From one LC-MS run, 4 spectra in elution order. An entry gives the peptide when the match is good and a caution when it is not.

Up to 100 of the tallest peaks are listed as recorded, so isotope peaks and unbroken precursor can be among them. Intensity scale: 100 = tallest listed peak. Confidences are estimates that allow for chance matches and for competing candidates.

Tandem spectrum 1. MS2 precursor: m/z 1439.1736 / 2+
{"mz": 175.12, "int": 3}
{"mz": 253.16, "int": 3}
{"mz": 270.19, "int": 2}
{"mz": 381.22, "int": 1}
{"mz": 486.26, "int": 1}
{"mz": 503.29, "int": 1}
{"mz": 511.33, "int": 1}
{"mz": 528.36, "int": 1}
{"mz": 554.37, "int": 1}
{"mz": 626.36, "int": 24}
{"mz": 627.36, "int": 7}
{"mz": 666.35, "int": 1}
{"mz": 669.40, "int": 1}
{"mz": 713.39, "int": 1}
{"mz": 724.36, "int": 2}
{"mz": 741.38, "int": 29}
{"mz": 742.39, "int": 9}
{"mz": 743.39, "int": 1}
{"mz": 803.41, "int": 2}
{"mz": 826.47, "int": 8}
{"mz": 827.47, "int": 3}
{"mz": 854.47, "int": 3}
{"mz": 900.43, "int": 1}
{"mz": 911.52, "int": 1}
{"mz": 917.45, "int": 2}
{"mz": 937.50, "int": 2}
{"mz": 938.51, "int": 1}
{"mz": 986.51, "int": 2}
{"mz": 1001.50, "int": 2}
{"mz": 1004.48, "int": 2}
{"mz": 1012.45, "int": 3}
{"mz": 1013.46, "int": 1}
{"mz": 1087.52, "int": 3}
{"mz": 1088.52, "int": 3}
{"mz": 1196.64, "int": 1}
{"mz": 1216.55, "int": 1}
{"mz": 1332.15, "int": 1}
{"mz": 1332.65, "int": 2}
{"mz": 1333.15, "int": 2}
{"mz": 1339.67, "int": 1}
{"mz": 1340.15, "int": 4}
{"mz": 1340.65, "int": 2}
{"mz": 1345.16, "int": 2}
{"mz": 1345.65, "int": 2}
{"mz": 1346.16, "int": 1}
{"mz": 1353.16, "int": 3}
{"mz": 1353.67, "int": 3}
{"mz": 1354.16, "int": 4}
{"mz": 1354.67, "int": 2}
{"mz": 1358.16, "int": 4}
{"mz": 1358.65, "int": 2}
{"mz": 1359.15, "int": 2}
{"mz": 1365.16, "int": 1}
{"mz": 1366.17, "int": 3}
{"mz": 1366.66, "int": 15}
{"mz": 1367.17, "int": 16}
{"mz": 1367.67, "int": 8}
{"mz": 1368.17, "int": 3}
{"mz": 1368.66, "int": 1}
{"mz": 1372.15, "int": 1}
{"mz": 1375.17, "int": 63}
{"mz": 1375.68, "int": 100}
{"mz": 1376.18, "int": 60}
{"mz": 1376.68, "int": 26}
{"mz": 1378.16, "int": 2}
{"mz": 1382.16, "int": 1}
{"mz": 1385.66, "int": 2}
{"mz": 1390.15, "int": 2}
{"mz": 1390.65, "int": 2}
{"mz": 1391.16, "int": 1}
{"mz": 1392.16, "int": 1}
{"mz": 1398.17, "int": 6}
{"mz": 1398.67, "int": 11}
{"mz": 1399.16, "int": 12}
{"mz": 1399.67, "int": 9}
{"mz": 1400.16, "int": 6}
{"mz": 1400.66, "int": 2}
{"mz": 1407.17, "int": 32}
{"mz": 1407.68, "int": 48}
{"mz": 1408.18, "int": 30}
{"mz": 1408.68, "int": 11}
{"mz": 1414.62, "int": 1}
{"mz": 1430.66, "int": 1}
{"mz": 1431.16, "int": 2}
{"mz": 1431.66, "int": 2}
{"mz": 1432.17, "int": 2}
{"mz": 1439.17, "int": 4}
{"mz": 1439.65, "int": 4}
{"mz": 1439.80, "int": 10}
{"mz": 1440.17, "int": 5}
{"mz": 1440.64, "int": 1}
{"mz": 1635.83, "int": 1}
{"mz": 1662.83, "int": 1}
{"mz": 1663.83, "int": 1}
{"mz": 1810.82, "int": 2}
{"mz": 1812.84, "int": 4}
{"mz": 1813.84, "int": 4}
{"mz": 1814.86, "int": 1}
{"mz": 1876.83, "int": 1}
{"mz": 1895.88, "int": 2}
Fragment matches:
175.12 y1
253.16 b2-NH3
270.19 b2
381.22 b3-NH3
486.26 y4-NH3
503.29 y4
511.33 b4
626.36 b5
627.36 b5+i
666.35 y5
713.39 a6
724.36 b6-NH3
741.38 b6
742.39 b6+i
743.39 b6+2i
803.41 y6
826.47 a7
827.47 a7+i
854.47 b7
900.43 y7-NH3
917.45 y7
937.50 b8-CH4SO
938.51 b8-CH4SO+i
1001.50 b8
1004.48 y8
1012.45 y17²⁺
1087.52 y9-CH4SO
1088.52 y9-CH4SO+i
1407.17 prec-CH4SO²⁺
1407.68 prec-CH4SO²⁺+i
1408.18 prec-CH4SO²⁺+2i
1408.68 prec-CH4SO²⁺+3i
1430.66 prec-NH3²⁺
1431.16 prec-NH3²⁺+i
1431.66 y12-CH4SO
1439.17 prec²⁺
1662.83 b15-CH4SO
1663.83 b15-CH4SO+i
1812.84 y16-CH4SO
1813.84 y16-CH4SO+i
1814.86 y16-CH4SO+2i
1876.83 y16
Candidate peptides:
1) LRQLDDIM[+15.9949]PANVNTEM[+15.9949]SNHYNITR, 0.99
PTMs: oxidation on M8 and oxidation on M16; Monoisotopic mass: 2876.3545 Da; Organism: Flavobacterium johnsoniae; Order not fixed by the main ion series: L1-R2, Q3-L4, P9-M16, N21-T23

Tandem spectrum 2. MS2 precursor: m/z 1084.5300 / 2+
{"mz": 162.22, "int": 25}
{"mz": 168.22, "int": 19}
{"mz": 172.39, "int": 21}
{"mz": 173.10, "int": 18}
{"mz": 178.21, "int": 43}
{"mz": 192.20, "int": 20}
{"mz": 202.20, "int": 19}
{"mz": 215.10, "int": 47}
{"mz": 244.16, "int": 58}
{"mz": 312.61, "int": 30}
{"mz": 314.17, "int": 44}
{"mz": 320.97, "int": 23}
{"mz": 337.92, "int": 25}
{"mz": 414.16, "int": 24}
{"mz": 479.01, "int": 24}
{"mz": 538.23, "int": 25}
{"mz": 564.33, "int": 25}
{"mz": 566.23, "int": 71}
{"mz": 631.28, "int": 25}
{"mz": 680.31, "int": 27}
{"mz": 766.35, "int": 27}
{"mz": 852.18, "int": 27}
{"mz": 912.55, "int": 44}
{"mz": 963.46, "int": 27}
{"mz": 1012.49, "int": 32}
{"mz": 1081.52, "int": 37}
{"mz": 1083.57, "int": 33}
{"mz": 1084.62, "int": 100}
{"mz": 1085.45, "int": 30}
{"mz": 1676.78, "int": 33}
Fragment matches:
244.16 y2
566.23 b5
631.28 b11-NH3²⁺
766.35 b7
1012.49 b9
Candidate peptides:
1) NDQAHISFVHEANKWFPK, 0.60

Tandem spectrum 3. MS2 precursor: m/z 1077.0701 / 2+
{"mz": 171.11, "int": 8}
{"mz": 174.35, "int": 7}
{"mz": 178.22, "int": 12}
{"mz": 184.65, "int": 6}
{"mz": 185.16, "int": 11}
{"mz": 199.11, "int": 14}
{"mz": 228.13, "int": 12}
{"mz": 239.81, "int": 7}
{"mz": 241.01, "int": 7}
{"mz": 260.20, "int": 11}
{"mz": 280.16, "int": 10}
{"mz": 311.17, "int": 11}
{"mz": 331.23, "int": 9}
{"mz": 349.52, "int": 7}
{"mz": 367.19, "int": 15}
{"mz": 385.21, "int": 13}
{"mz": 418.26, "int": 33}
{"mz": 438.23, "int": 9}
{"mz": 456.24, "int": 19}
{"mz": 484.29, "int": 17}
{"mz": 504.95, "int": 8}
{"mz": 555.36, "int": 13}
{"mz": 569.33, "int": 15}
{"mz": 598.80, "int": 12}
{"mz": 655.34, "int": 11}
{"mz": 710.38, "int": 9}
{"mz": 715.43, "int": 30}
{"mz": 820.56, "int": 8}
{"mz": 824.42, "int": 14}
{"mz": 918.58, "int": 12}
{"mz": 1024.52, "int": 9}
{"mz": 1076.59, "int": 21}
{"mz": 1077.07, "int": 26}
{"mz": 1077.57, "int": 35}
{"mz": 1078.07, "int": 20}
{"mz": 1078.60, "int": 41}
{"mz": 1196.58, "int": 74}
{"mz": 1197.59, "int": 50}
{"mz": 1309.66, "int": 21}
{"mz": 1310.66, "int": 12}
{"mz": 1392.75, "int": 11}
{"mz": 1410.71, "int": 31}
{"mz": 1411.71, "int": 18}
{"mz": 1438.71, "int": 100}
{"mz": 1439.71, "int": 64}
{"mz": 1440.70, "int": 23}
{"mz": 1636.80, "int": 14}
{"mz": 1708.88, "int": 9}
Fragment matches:
171.11 int. PT-CO
185.16 a2
199.11 int. PT
228.13 int. NI
260.20 y2
331.23 y3
385.21 int. PTVS
418.26 y4
456.24 int. PTVSA
484.29 b4
569.33 int. PTVSAL
598.80 b11²⁺
655.34 b12²⁺
710.38 b6
715.43 y7
824.42 b7
1077.07 prec²⁺
1077.57 prec²⁺+i
1078.07 prec²⁺+2i
1196.58 b11
1197.59 b11+i
1309.66 b12
1310.66 b12+i
1410.71 a13
1411.71 a13+i
1438.71 b13
1439.71 b13+i
1440.70 b13+2i
1636.80 b15
Candidate peptides:
1) VIDRPENISGDLEPTVSALK, 0.99
PTMs: none; Monoisotopic mass: 2152.1376 Da; Organism: Flavobacterium johnsoniae; Order not fixed by the main ion series: V1-R4, P5-E6, I8-D11, P14-T15, L19-K20

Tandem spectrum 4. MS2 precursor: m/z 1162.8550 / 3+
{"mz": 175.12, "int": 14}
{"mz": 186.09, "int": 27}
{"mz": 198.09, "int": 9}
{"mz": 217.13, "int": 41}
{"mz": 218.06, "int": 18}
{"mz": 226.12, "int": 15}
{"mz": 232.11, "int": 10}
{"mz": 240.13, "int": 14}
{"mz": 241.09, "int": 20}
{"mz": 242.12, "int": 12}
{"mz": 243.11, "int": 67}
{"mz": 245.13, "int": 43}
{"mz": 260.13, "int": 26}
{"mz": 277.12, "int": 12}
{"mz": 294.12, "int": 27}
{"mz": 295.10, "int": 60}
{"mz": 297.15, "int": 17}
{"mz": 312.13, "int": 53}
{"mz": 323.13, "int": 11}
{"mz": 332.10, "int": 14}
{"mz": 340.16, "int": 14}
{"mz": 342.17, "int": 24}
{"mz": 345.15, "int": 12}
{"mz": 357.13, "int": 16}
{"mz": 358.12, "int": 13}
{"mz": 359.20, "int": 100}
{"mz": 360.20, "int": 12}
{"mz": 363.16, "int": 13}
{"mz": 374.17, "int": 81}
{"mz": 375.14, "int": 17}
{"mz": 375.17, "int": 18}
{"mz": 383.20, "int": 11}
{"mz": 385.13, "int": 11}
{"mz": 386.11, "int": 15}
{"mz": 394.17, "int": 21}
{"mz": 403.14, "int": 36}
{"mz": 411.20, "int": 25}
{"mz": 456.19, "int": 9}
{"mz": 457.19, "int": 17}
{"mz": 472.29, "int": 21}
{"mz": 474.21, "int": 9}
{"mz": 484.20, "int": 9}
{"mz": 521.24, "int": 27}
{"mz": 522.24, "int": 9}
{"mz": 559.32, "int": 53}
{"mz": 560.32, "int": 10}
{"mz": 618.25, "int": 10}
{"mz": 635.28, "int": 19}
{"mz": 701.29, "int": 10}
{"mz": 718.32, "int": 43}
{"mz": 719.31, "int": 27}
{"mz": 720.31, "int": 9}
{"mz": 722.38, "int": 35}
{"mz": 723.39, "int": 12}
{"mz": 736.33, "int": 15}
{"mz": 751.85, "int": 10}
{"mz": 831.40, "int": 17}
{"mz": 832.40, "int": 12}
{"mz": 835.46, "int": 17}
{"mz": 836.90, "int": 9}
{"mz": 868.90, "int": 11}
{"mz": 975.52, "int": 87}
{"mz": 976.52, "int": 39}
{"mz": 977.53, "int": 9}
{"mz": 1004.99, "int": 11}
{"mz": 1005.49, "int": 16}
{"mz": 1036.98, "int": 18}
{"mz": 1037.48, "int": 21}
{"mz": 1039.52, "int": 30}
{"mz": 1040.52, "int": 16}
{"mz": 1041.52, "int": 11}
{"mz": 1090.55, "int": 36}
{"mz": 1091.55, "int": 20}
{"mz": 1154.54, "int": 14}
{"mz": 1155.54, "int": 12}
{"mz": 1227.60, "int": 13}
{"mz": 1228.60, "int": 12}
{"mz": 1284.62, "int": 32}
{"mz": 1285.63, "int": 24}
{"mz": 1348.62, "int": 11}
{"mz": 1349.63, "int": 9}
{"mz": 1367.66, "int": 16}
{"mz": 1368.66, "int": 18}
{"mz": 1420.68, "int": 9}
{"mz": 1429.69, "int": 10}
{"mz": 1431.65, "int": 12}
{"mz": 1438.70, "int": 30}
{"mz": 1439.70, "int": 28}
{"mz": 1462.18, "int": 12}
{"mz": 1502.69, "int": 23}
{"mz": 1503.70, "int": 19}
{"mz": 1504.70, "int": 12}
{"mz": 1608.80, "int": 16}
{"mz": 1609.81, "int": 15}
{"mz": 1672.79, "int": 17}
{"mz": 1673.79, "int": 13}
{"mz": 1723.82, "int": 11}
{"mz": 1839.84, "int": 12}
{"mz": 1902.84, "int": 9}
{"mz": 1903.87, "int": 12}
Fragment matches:
175.12 y1
186.09 b2
243.11 b3
332.10 int. NGC[+57.0215]
342.17 y3-NH3
345.15 int. FNT-H2O
359.20 y3
360.20 y3+i
363.16 int. FNT
374.17 int. PFE
375.14 a4
375.17 int. PFE+i
385.13 b4-H2O
386.11 b4-NH3
403.14 b4
472.29 y4
484.20 b5-H2O
521.24 int. PFEF
522.24 int. PFEF+i
559.32 y5
560.32 y5+i
635.28 int. PFEFN
722.38 y6
723.39 y6+i
736.33 int. PFEFNT
835.46 y7
836.90 y16-CH4SO²⁺
868.90 y16²⁺
975.52 y9-CH4SO
976.52 y9-CH4SO+i
977.53 y9-CH4SO+2i
1039.52 y9
1040.52 y9+i
1041.52 y9+2i
1090.55 y10-CH4SO
1091.55 y10-CH4SO+i
1154.54 y10
1155.54 y10+i
1227.60 y11-CH4SO
1228.60 y11-CH4SO+i
1284.62 y12-CH4SO
1285.63 y12-CH4SO+i
1348.62 y12
1349.63 y12+i
1431.65 y13-CH4SO
1502.69 b14-H2O
1503.70 b14-H2O+i
1504.70 b14-H2O+2i
1672.79 y16-CH4SO
1673.79 y16-CH4SO+i
Candidate peptides:
1) ANGC[+57.0215]VPFEFNTIGIDDGIAM[+15.9949]GHDGM[+15.9949]LYSLPSR, 0.90
PTMs: carbamidomethylation on C4, oxidation on M20 and oxidation on M25; Monoisotopic mass: 3485.5690 Da; Organism: Flavobacterium johnsoniae; Order not fixed by the main ion series: A1-N2, V5-D16, G17-M20, G21-H22, G24-M25, P30-S31

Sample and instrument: The sample was obtained from Flavobacterium johnsoniae UW101. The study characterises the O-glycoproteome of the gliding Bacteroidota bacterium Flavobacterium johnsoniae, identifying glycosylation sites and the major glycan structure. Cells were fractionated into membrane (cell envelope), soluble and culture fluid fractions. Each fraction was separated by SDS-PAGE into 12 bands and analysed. Sample details: strain: UW101; material: soluble fraction; extract: SDS-PAGE gel bands, trypsin digest. Protease used: trypsin. Spectrometer: Orbitrap Fusion Lumos.